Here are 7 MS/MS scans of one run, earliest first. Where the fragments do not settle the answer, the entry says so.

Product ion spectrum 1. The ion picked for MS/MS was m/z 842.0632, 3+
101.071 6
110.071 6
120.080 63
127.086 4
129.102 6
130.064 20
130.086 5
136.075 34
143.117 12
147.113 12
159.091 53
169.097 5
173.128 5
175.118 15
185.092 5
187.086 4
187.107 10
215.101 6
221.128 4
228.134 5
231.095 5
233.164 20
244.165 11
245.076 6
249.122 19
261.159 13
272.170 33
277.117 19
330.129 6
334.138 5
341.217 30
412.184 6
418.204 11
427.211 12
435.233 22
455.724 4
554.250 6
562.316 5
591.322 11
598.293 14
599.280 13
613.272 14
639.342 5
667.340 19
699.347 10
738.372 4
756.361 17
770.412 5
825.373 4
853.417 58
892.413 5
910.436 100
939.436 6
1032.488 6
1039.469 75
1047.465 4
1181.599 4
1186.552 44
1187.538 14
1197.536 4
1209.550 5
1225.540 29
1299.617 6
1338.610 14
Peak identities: 175.12: y1+; 272.17: y2+; 435.23: y3+; 598.29: y4+; 699.35: y5+; 756.36: y6+; 853.42: y7+; 427.21: y7++; 1186.55: y10+; 1299.62: y11+; 231.10: b2+; 554.25: b5+; 667.34: b6+; 738.37: b7+; 910.44: b9+; 455.72: b9++; 1039.47: b10+; 1225.54: b11+; 613.27: b11++; 1338.61: b12+; 418.20: y3-NH3+; 892.41: b9-H2O+; 639.34: a6+; 169.10: internal VS-H2O; 187.11: internal VS; 233.16: internal LF-CO; 245.08: internal DE; 249.12: internal FE-CO; 261.16: internal LF; 277.12: internal FE; 334.14: internal FEG; 110.07: H immonium; 120.08: F immonium; 136.08: Y immonium; 159.09: W immonium
ID: (fo)-TTVSHIAGDEWLFEGPGTYYPR
Assignment confidence: very low
Not ruled out: TTVS(fo)HIAGDEWLFEGPGTYYPR [very low]; TT(fo)VSHIAGDEWLFEGPGTYYPR [very low]; T(fo)TVSHIAGDEWLFEGPGTYYPR [very low]
Precursor neutral mass: 2523.168 Da

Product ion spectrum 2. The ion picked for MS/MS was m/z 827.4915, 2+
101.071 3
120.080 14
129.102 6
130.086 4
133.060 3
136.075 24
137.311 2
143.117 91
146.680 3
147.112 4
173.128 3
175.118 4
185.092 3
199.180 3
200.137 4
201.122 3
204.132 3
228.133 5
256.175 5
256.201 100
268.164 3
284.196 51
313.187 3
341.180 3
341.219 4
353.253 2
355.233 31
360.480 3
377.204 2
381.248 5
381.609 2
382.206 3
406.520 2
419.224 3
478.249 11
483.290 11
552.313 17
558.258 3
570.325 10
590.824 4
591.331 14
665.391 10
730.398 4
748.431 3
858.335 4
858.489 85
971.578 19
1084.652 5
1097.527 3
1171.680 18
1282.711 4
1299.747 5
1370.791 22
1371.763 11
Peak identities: 147.11: y1+; 377.20: y3+; 478.25: y4+; 591.33: y5+; 858.49: y8+; 971.58: y9+; 1084.65: y10+; 1171.68: y11+; 1299.75: y12+; 1370.79: y13+; 284.20: b2+; 355.23: b3+; 483.29: b4+; 570.33: b5+; 129.10: y1-H2O+; 130.09: y1-NH3+; 1282.71: y12-NH3+; 552.31: b5-H2O+; 665.39: b6-H2O+; 143.12: a1+; 256.20: a2+; 173.13: internal SL-CO; 201.12: internal SL; 268.16: internal IPG; 313.19: internal IAQ; 381.25: internal LIPG; 101.07: Q immonium
ID: (cam)-IIAQSLIPGILTTEK
Assignment confidence: medium
Precursor neutral mass: 1652.968 Da

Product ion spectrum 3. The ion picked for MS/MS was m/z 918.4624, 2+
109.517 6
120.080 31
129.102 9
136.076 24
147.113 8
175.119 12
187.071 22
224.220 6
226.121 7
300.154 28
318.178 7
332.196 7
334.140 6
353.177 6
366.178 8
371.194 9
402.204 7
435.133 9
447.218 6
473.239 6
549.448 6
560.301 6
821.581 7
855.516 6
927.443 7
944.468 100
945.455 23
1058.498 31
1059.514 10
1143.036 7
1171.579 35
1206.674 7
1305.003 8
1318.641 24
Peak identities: 147.11: y1+; 318.18: y3+; 447.22: y4+; 560.30: y5+; 944.47: y9+; 1058.50: y10+; 1171.58: y11+; 1318.64: y12+; 187.07: b2+; 300.15: b3+; 371.19: b4+; 129.10: y1-H2O+; 927.44: y9-NH3+; 353.18: b4-H2O+; 332.20: internal LAF; 366.18: internal AFF; 120.08: F immonium
ID: GELAFFLNPGE(me)SLEGNK
Assignment confidence: fairly high
Theoretical neutral mass: 1834.9101 Da
Precursor neutral mass: 1834.910 Da

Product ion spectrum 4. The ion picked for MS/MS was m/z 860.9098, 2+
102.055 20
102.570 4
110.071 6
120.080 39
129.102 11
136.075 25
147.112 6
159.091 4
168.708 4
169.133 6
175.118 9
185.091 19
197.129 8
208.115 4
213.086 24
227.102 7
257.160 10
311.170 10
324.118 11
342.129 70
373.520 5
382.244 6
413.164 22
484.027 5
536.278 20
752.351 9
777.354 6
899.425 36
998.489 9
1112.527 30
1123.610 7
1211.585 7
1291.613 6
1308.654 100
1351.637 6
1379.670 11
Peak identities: 175.12: y1+; 536.28: y4+; 752.35: y6+; 899.43: y7+; 998.49: y8+; 1112.53: y9+; 1211.59: y10+; 1308.65: y11+; 1379.67: y12+; 213.09: b2+; 342.13: b3+; 413.16: b4+; 1291.61: y11-NH3+; 324.12: b3-H2O+; 185.09: a2+; 169.13: internal PV-CO; 197.13: internal PV; 227.10: internal PE; 311.17: internal PVN; 102.06: E immonium; 120.08: F immonium
ID: DPEAPVNVFTDE(me)FAR
Assignment confidence: fairly high
Theoretical neutral mass: 1719.8104 Da
Precursor neutral mass: 1719.805 Da

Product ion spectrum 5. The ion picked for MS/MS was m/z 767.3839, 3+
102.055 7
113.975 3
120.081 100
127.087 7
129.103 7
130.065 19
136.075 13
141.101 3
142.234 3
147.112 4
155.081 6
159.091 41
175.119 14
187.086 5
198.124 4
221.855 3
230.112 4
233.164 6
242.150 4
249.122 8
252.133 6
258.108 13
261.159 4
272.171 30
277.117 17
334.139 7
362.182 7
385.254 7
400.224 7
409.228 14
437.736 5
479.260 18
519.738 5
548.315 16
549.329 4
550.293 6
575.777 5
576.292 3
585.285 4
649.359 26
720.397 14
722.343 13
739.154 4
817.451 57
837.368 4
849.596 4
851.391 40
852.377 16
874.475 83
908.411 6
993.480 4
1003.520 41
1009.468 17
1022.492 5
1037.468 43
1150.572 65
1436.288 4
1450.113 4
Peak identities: 175.12: y1+; 272.17: y2+; 385.25: y3+; 548.32: y4+; 649.36: y5+; 720.40: y6+; 817.45: y7+; 409.23: y7++; 874.48: y8+; 437.74: y8++; 1003.52: y9+; 479.26: b4+; 550.29: b5+; 722.34: b7+; 851.39: b8+; 1037.47: b9+; 1150.57: b10+; 575.78: b10++; 400.22: y7-H2O++; 362.18: b3-H2O+; 1009.47: a9+; 127.09: internal GP-CO; 155.08: internal GP; 233.16: internal LF-CO; 249.12: internal FE-CO; 261.16: internal LF; 277.12: internal FE; 334.14: internal FEG; 102.06: E immonium; 120.08: F immonium; 136.08: Y immonium; 159.09: W immonium
ID: (ac)-VTHVAGDEWLFEGPATYLPR
Assignment confidence: medium
Precursor neutral mass: 2299.130 Da

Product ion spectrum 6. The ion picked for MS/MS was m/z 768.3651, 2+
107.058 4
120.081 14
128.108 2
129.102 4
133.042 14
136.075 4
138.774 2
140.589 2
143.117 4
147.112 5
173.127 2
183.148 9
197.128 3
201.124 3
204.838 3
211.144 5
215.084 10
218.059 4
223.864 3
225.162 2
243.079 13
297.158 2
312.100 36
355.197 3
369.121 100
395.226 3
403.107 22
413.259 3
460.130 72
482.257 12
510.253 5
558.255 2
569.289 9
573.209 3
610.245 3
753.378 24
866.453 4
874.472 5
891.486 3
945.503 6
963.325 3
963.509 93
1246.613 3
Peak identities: 147.11: y1+; 395.23: y3+; 510.25: y4+; 753.38: y7+; 866.45: y8+; 963.51: y9+; 482.26: y9++; 243.08: b2+; 403.11: b3+; 460.13: b4+; 573.21: b5+; 129.10: y1-H2O+; 945.50: y9-H2O+; 215.08: a2+; 183.15: internal LP-CO; 211.14: internal LP; 218.06: internal C(cam)G; 355.20: internal PLGS; 569.29: internal PLGSVD; 120.08: F immonium; 133.04: C(cam) immonium
ID: C(pyrocam)VC(cam)GLPLGSVDFTK
Assignment confidence: medium
Precursor neutral mass: 1534.716 Da

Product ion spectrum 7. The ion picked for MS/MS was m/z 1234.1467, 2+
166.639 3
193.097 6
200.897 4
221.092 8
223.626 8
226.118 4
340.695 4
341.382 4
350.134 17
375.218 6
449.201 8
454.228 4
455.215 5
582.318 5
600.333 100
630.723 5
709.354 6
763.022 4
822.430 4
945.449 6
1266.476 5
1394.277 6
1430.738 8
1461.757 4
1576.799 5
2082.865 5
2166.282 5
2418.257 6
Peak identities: 375.22: y3+; 600.33: y5+; 221.09: b2+; 350.13: b3+; 449.20: b4+; 709.35: b6+; 822.43: b7+; 582.32: y5-H2O+; 193.10: a2+; 226.12: internal PQ; 454.23: internal PQLD; 455.22: internal PIDE
ID: GYEVLFLVDPIDEYLVPQLDK picked at isotope +2
Assignment confidence: fairly high
Theoretical neutral mass: 2464.2777 Da
Precursor neutral mass: 2466.279 Da (M+2 peak)

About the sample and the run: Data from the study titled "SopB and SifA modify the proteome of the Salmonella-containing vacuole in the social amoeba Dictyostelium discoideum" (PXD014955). Species in the dataset: Dictyostelium discoideum and Salmonella enterica subsp. enterica serovar Typhimurium str. 14028S. Vacuole-enriched fractions run on NuPAGE 4-12% gel, each lane cut into 10 slices, reduced, alkylated, in-gel trypsin digestion, C18 desalting; nano-LC (EASY-nLC 1000, 15 cm C18, 30 min gradient) on Q Exactive Plus, DDA top-10 HCD. The sample: fraction: gel slice 3. Proteins were subjected to digestion with trypsin. The peptide ions were fragmented by HCD.